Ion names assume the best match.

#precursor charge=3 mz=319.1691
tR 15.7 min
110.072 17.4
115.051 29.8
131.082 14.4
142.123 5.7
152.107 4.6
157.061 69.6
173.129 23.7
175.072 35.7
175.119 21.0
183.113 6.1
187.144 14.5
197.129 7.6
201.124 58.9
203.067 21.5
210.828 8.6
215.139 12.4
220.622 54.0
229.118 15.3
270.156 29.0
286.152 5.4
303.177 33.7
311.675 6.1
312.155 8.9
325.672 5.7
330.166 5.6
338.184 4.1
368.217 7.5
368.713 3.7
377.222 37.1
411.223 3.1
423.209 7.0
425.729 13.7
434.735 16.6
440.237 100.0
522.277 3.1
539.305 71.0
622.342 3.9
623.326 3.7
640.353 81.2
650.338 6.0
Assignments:
y1	175.119
y2	303.177
y3	440.237
y3++	220.622
y4	539.305
y4++	270.156
y5	640.353
y6++	377.222
y7++	434.735
b2	203.067
y2-NH3	286.152
y3-NH3	423.209
y4-NH3	522.277
y5-H2O	622.342
y5-NH3	623.326
y5-H2O++	311.675
y6-H2O++	368.217
y6-NH3++	368.713
y7-H2O++	425.729
a2	175.072
int TV-CO	173.129
int TV-H2O	183.113
int LT-CO	187.144
int LT-H2O	197.129
int TV	201.124
int LT	215.139
int DL	229.118
int DLT-H2O	312.155
int DLT	330.166
int TVH	338.184
Imm-H	110.072
Top hit: SDLTVHQR (confident, 99%)
Mods: none
Chemical formula: C39H66N14O14
Calculated monoisotopic mass: 954.4883 Da
Error: -2.9 ppm
Share of listed intensity explained: 83%
Bonds covered: 7 of 7
Taxon: Homo sapiens
Precursor neutral mass: 954.485 Da

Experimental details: This one is from Homo sapiens. U2OS cells expressing lysine-deficient tagged SUMO; SUMO conjugates purified, digested, SUMO-modified peptides enriched and analysed unfractionated and in fractions by nanoLC-MS/MS on a Q Exactive HF. Digestion: trypsin. Fragmentation method: HCD.